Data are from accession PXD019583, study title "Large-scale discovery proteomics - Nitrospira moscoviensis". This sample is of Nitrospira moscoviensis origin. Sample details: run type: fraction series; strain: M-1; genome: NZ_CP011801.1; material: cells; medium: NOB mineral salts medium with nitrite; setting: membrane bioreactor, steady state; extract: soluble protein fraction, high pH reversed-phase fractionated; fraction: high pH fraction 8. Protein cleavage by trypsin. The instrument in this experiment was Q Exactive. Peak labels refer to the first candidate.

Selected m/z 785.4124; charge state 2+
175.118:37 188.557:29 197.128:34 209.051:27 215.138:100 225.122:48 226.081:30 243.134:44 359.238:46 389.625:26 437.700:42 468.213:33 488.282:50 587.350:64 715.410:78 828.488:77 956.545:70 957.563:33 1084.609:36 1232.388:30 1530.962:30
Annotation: 175.12 -> y1; 359.24 -> y3; 488.28 -> y4; 587.35 -> y5; 715.41 -> y6; 828.49 -> y7; 956.55 -> y8; 1084.61 -> y9; 243.13 -> b2; 225.12 -> b2-H2O; 468.21 -> b4-H2O; 215.14 -> a2
Matches:
  ELENQQLQVEIAR (99%)
Mods: none
Molecular formula: C66H112N20O24
Monoisotopic mass: 1568.8158 Da
Matched intensity: 71%
Bond coverage: 9 of 12
Protein match: Uncharacterized protein (NITMOv2_3138, A0A0K2GG02)
Stretches of unproven order: E1-L2, E3-N4, I11-A12